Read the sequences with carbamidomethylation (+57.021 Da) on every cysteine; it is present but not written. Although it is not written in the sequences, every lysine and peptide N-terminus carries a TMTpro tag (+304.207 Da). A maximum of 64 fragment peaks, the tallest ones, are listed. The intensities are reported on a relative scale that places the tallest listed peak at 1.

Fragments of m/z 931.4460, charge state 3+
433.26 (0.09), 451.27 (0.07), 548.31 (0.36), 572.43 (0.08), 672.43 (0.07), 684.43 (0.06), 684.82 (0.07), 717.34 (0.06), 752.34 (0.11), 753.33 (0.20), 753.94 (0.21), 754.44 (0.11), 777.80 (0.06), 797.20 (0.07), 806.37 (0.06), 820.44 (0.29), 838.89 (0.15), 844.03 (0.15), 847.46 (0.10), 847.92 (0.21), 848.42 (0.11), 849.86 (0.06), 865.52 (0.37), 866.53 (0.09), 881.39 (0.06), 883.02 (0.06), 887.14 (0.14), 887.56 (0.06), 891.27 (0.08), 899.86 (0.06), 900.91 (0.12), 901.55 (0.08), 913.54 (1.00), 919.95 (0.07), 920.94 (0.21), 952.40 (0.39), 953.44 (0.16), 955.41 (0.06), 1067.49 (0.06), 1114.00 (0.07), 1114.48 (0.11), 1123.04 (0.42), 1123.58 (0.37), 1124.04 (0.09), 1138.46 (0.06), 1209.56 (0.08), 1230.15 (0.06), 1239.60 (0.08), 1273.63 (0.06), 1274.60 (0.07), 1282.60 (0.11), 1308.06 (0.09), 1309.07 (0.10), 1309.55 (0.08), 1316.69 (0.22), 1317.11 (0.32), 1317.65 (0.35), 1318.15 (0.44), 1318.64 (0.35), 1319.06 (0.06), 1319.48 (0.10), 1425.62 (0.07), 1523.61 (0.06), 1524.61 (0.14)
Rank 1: AGN(deam)EKEEGETADTVGCCSLR
Estimated confidence: very high, 98%
Close rivals: none close
Modifications: deamidation on N3
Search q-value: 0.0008
Protein's organism: Homo sapiens
Peaks accounted for: 752.34 y_6; 952.40 y_8; 1067.49 y_9; 1138.46 y_10; 1239.60 y_11; 1425.62 y_13; 1123.04 y_17(2+); 433.26 b_2; 548.31 b_3; 684.43 b_7(2+); 920.94 b_12(2+); 1309.55 b_19(2+); 1114.00 y_17-H2O(2+); 953.44 y_8 M+1

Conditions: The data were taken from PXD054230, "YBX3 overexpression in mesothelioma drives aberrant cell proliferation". Origin (species): Homo sapiens. The study examines changes in RNA-binding proteins in malignant pleural mesothelioma using orthogonal organic phase separation (OOPS). Interfaces (RNA-bound proteins) and inputs (total proteome) of three patient-derived mesothelioma cell lines and healthy primary control cells grown under standard conditions were TMT-multiplexed and analysed, with each deposited result covering all cell lines. Conditions of this sample: material: cultured cells; extract: OOPS interface (RNA-bound proteins); mixed conditions: mesothelioma patient-derived cell lines 7T, 8T, 13T and healthy primary control cells. Protein digestion was performed with trypsin. The spectra come from Orbitrap Fusion Lumos, and fragmentation was by CID. Low-resolution MS/MS; allow 0.5 m/z on fragment masses.